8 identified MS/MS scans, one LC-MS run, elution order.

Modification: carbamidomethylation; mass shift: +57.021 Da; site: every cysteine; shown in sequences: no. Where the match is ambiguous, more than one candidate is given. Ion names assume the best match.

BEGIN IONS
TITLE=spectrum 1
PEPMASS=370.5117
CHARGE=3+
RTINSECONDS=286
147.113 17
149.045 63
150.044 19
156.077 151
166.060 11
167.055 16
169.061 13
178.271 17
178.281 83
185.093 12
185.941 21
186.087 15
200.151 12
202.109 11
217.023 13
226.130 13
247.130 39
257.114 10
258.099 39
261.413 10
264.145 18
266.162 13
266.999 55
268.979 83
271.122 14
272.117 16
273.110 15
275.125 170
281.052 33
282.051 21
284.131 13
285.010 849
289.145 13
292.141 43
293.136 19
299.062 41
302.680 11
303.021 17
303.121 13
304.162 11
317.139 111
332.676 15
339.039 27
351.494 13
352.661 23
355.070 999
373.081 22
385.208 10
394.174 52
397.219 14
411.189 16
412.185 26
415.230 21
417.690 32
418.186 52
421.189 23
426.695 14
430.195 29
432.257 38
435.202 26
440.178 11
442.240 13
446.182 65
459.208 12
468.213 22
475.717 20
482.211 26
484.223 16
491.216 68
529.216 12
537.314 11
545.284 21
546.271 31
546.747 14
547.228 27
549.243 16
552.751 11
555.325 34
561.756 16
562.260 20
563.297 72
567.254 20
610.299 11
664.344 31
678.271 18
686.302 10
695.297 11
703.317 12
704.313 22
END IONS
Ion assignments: 147.113 -> y1 | 289.145 -> a2 | 317.139 -> b2 | 332.676 -> y5^2 | 415.230 -> y3-17 | 417.690 -> b6^2 | 418.186 -> a3 | 432.257 -> y3 | 446.182 -> b3 | 468.213 -> y7-18^2 | 482.211 -> b7^2 | 529.216 -> b4-18 | 545.284 -> y4-18 | 546.271 -> y4-17 | 547.228 -> b4 | 563.297 -> y4 | 664.344 -> y5 | 678.271 -> b5
Rank 1: RCETMREK (prob. 90%)

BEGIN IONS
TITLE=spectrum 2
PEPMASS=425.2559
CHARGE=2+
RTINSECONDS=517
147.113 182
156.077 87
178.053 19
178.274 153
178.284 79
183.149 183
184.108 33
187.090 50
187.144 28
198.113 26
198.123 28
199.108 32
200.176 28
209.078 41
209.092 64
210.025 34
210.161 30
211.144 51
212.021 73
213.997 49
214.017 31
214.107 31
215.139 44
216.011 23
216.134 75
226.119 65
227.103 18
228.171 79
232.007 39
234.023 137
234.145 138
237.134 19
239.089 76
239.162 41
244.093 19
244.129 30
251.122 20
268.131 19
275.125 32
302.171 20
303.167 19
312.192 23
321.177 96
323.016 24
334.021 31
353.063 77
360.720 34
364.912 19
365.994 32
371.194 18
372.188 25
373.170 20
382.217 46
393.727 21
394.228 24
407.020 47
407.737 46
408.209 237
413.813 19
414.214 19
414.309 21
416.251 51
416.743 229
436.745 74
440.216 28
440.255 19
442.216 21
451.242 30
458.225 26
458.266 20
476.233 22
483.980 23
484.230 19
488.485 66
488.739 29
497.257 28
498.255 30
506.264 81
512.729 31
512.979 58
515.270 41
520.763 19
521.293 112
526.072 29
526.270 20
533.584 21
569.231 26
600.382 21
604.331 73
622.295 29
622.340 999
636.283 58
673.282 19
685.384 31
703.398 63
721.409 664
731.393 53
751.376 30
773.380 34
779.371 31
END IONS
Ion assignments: 147.113 -> y1 | 187.144 -> int TL-28 | 200.176 -> a2 | 210.161 -> b2-18 | 211.144 -> b2-17 | 215.139 -> int TL | 216.134 -> y2-18 | 228.171 -> b2 | 234.145 -> y2 | 302.171 -> int TLS | 303.167 -> y3-18 | 312.192 -> b3-17 | 321.177 -> y3 | 408.209 -> y4 | 416.251 -> precursor-18^2 | 416.743 -> precursor-17^2 | 521.293 -> y5 | 604.331 -> y6-18 | 622.340 -> y6 | 685.384 -> b7-18 | 703.398 -> b7 | 721.409 -> y7
Rank 1: KVTLSSSK (prob. 99%)

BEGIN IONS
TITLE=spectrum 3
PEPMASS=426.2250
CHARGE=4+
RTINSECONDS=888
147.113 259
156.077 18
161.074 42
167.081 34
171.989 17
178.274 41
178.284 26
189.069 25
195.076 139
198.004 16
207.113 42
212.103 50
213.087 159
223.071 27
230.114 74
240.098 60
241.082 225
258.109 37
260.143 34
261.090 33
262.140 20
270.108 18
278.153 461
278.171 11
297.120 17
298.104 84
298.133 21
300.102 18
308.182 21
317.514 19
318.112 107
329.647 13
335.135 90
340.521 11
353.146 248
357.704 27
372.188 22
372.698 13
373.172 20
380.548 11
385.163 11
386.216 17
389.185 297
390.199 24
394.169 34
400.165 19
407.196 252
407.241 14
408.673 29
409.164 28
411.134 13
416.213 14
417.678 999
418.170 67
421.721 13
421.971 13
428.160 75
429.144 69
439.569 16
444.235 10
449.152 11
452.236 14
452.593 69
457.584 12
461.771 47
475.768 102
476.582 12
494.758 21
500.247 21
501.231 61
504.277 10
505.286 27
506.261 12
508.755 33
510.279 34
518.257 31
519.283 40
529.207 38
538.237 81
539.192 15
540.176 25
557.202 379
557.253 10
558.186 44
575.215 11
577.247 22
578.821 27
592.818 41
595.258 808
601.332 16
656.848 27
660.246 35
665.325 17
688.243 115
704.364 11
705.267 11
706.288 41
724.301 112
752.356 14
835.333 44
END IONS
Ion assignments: 147.113 -> y1 | 207.113 -> b4-17^2 | 262.140 -> y2 | 317.514 -> b8^3 | 357.704 -> b6^2 | 372.188 -> y3-18 | 373.172 -> y3-17 | 390.199 -> y3 | 407.241 -> b7^2 | 421.721 -> precursor-18^4 | 421.971 -> precursor-17^4 | 475.768 -> b8^2 | 500.247 -> y4-18 | 501.231 -> y4-17 | 510.279 -> b9-18^2 | 518.257 -> y4 | 519.283 -> b9^2 | 592.818 -> b10^2 | 656.848 -> b11^2 | 665.325 -> y5 | 752.356 -> y6
Rank 1: SRSVQRVHSFQQDK (prob. 90%)
Further peaks fit a co-eluting peptide: QEGMEMK [z=2] - 258.109 -> b2 | 278.153 -> y2 | 407.196 -> y3 | 538.237 -> y4 | 575.215 -> b5 | 595.258 -> y5 | 724.301 -> y6

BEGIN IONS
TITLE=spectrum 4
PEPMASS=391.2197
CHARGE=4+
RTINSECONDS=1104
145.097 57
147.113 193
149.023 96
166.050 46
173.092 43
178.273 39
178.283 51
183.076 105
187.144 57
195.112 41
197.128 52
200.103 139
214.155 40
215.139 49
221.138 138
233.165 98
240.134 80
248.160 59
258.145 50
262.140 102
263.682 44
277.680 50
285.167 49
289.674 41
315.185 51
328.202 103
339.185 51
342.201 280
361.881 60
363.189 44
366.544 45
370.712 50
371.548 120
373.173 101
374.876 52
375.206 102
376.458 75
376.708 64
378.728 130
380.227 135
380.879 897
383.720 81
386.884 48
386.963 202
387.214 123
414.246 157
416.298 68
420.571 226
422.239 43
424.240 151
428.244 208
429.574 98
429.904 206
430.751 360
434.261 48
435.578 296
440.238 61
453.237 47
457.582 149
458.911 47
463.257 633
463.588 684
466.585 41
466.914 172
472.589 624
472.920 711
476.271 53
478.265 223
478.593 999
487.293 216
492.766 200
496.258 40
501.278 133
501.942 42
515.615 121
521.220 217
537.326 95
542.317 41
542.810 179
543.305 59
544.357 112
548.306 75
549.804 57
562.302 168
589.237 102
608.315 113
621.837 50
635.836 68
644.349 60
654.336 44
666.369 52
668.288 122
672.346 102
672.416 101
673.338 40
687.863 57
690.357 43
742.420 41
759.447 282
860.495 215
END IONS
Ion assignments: 147.113 -> y1 | 221.138 -> b3^2 | 258.145 -> y2-17 | 277.680 -> b4^2 | 285.167 -> b2 | 289.674 -> y4^2 | 342.201 -> b5^2 | 380.879 -> b9^3 | 383.720 -> b6-18^2 | 386.963 -> precursor-17^4 | 387.214 -> precursor-17^4+i | 422.239 -> y3 | 424.240 -> b3-17 | 428.244 -> b7^2 | 429.904 -> b10^3 | 440.238 -> y7^2 | 472.589 -> b11^3 | 472.920 -> b11^3+i | 492.766 -> b8^2 | 537.326 -> b4-17 | 562.302 -> b9-17^2 | 635.836 -> b10-17^2 | 644.349 -> b10^2 | 666.369 -> b5-17 | 690.357 -> y5-17
Rank 1: RQRLETAERFQK (prob. 99%)
Further peaks fit a co-eluting peptide: AQITSQQLRK [z=3] - 200.103 -> b2 | 416.298 -> y3 | 544.357 -> y4 | 672.416 -> y5 | 759.447 -> y6 | 860.495 -> y7

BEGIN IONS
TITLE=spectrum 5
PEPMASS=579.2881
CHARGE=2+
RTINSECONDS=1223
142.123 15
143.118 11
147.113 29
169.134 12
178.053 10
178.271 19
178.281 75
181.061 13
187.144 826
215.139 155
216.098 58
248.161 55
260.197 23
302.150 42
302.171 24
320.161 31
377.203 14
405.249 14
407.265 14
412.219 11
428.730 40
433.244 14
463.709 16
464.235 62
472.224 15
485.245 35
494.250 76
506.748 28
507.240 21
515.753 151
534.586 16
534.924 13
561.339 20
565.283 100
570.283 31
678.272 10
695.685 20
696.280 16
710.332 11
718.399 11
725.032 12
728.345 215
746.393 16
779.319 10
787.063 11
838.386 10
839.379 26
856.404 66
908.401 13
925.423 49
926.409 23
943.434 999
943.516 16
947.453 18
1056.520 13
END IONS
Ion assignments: 147.113 -> y1 | 187.144 -> a2 | 215.139 -> b2 | 216.098 -> int SQ | 248.161 -> y2 | 302.171 -> b3 | 377.203 -> y3 | 412.219 -> b4-18 | 463.709 -> y8-17^2 | 464.235 -> y4 | 472.224 -> y8^2 | 565.283 -> y5 | 570.283 -> precursor-18^2 | 710.332 -> y6-18 | 728.345 -> y6 | 839.379 -> y7-17 | 856.404 -> y7 | 925.423 -> y8-18 | 926.409 -> y8-17 | 943.434 -> y8 | 1056.520 -> y9
Rank 1: TISQYTSETK (prob. 99%)

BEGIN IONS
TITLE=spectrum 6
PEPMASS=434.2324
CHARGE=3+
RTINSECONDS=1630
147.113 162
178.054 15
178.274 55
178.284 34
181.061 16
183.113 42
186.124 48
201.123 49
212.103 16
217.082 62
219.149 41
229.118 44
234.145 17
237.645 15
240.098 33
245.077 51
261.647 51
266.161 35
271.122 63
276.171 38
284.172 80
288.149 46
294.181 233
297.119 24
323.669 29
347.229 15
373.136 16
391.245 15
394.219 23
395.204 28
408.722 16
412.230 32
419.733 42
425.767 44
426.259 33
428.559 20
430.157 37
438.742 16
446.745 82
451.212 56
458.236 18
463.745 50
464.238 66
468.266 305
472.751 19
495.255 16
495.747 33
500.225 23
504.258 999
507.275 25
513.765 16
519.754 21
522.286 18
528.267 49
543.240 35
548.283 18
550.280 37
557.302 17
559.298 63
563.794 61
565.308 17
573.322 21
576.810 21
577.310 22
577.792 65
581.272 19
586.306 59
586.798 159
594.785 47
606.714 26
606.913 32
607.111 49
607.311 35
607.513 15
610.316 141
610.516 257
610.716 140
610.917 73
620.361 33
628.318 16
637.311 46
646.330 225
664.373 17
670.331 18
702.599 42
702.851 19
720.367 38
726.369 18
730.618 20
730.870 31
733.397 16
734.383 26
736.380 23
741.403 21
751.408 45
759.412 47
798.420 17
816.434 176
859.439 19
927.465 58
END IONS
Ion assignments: 147.113 -> y1 | 271.122 -> b2-17 | 276.171 -> y2-18 | 288.149 -> b2 | 294.181 -> y2 | 428.559 -> precursor-17^3 | 446.745 -> b7^2 | 451.212 -> b3 | 458.236 -> int SVRD | 495.255 -> b8-18^2 | 495.747 -> b8-17^2 | 504.258 -> b8^2 | 507.275 -> y8^2 | 522.286 -> a4 | 548.283 -> y4-17 | 550.280 -> b4 | 565.308 -> y4 | 576.810 -> y9-17^2 | 577.310 -> y9-17^2+i | 577.792 -> b9^2 | 637.311 -> b5 | 664.373 -> y5 | 733.397 -> y6-18 | 734.383 -> y6-17 | 736.380 -> b6 | 751.408 -> y6
Rank 1: MRYVSVRDFK (prob. 99%)
Further peaks fit a co-eluting peptide: LDEQGLSFQHK [z=3] - 229.118 -> b2 | 284.172 -> y2 | 412.230 -> y3 | 543.240 -> b5 | 559.298 -> y4 | 646.330 -> y5 | 759.412 -> y6 | 816.434 -> y7

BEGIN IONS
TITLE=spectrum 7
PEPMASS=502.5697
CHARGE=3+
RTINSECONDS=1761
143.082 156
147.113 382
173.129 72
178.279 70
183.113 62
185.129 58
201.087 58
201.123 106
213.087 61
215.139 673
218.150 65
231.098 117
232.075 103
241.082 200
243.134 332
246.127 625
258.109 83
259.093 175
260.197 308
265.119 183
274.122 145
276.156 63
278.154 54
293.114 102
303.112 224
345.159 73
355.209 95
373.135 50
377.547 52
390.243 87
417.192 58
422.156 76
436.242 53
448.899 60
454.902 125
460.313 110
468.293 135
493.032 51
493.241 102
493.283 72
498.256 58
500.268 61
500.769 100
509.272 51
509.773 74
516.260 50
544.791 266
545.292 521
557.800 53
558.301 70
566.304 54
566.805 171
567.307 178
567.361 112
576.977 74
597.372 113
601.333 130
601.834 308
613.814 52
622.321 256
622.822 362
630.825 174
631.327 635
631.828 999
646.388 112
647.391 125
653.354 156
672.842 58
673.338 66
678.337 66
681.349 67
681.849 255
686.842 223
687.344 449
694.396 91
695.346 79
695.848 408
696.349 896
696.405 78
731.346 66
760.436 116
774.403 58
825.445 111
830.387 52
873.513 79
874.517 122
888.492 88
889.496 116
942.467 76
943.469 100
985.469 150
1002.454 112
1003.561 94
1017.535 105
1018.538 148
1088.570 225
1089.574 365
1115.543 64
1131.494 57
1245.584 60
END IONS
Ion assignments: 147.113 -> y1 | 201.123 -> y2-17 | 218.150 -> y2 | 265.119 -> a2 | 293.114 -> b2 | 355.209 -> y3 | 422.156 -> b3 | 468.293 -> y4 | 493.241 -> y8^2 | 567.361 -> y5 | 696.405 -> y6 | 825.445 -> y7 | 985.469 -> y8
Rank 1: YEEVCEEVLHAK (prob. 90%)

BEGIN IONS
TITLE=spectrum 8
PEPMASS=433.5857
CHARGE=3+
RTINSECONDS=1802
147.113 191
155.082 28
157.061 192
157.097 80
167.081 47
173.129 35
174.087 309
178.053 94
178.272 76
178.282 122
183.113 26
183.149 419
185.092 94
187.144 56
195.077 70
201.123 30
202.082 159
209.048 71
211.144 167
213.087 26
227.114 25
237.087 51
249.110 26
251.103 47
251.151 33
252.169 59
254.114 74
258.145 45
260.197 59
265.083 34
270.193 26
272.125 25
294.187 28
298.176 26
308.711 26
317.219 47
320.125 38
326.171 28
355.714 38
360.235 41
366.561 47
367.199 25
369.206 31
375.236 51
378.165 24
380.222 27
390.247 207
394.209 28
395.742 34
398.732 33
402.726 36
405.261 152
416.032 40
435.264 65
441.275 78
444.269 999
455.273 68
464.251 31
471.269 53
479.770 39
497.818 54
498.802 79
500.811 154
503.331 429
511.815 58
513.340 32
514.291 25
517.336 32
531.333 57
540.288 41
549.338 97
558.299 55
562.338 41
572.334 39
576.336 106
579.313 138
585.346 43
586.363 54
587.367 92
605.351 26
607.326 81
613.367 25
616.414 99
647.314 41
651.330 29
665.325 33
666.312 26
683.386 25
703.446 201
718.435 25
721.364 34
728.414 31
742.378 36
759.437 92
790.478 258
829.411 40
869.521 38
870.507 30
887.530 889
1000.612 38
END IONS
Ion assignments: 147.113 -> y1 | 157.097 -> int SP-28 | 167.081 -> int SP-18 | 173.129 -> int SI-28 | 174.087 -> a2 | 183.113 -> int SI-18 | 183.149 -> int PL-28 | 185.092 -> int SP | 201.123 -> int SI | 202.082 -> b2 | 211.144 -> int PL | 252.169 -> y4^2 | 254.114 -> int PSS-18 | 272.125 -> int PSS | 298.176 -> int SPL | 308.711 -> y5^2 | 366.561 -> y10^3 | 390.247 -> y3 | 394.209 -> b4-18 | 395.742 -> y7^2 | 435.264 -> y8-18^2 | 444.269 -> y8^2 | 500.811 -> y9^2 | 503.331 -> y4 | 549.338 -> y10^2 | 616.414 -> y5 | 665.325 -> b7-18 | 666.312 -> b7-17 | 703.446 -> y6 | 790.478 -> y7 | 869.521 -> y8-18 | 870.507 -> y8-17 | 887.530 -> y8 | 1000.612 -> y9
Rank 1: NSPLPSSIISRK (prob. 99%)

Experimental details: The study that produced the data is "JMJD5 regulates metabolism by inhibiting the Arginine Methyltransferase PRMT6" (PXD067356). The study covers Homo sapiens and Mus musculus. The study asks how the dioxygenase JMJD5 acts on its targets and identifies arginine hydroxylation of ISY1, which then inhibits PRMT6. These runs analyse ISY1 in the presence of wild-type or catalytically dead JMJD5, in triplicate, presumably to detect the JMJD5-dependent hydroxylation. Sample conditions: genotype: JMJD5 wild type. Protease: trypsin. Peptides were fragmented with HCD and the spectra were recorded on Orbitrap Fusion Lumos.